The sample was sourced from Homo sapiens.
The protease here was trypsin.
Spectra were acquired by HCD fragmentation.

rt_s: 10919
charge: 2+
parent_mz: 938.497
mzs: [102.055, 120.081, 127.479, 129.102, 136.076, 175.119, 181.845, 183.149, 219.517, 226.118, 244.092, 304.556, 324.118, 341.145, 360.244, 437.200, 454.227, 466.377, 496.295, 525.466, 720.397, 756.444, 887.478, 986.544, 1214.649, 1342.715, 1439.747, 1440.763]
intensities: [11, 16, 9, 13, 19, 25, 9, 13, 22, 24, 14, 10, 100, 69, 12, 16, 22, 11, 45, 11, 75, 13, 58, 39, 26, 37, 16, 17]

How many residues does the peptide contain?
It has 16 residues.

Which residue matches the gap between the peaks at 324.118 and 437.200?
The gap amounts to 113.082; the matching residue is leucine or isoleucine (L/I) at residue mass 113.084.

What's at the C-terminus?
Arginine, written R.

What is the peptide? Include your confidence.
[Gln->pyro-Glu]-QDPLPQDLVMFLHALR, probability 99%

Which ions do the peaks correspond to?
120.081 → immonium F
175.119 → y1
226.118 → internal PQ
244.092 → internal QD
324.118 → b3
341.145 → internal PQD
437.200 → b4
454.227 → internal LPQD
496.295 → y4
720.397 → y12^2+
756.444 → y6
887.478 → y7
986.544 → y8
1214.649 → y10
1342.715 → y11
1439.747 → y12
1440.763 → y12 iso1

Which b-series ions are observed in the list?
b3 and b4.

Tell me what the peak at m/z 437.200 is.
The peak at m/z 437.200 comes from b4, that is, the first 4 residues (QDPL), charge 1+.